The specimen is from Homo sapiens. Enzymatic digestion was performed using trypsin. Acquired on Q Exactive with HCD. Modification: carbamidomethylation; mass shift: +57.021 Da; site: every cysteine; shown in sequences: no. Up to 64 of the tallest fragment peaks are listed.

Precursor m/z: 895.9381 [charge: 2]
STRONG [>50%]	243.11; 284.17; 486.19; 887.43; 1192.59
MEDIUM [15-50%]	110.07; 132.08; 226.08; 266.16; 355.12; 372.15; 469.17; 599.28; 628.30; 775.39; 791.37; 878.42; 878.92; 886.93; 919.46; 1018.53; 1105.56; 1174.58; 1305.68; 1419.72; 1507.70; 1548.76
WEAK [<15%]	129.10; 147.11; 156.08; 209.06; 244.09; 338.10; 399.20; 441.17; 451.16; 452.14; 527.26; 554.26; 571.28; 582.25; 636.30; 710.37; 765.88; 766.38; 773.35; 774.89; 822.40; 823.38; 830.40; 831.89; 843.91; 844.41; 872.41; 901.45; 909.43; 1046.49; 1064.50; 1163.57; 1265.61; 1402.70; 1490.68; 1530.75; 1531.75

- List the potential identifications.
  #1 NQENISSVKYTQDHK	near certain

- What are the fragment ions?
  1192.59 y10+, 243.11 b2+, 284.17 y2+, 887.43 p-NH3++, 486.19 b4+, 791.37 y6+, 372.15 b3+, 919.46 y7+, 226.08 b2-NH3+, 599.28 b5+, 1105.56 y9+, 628.30 y5+, 1419.72 y12+, 1507.70 b13+, 110.07 H immonium, 266.16 y2-H2O+, 886.93 p-H2O++, 1305.68 y11+, 1548.76 y13+, 469.17 b4-NH3+, 1174.58 y10-H2O+, 1018.53 y8+, 775.39 y13++ iso1, 355.12 b3-NH3+, 774.89 y13++, 582.25 b5-NH3+, 129.10 y1-H2O+, 399.20 y3+, 571.28 a5+, 527.26 y4+, 1402.70 y12-NH3+, 1531.75 y13-H2O+ iso1, 1530.75 y13-H2O+, 710.37 y12++, 147.11 y1+, 901.45 y7-H2O+, 766.38 y13-H2O++ iso1, 830.40 y14-NH3++, 244.09 int(EN), 1163.57 b10+, 1490.68 b13-NH3+, 765.88 y13-H2O++, 872.41 b8+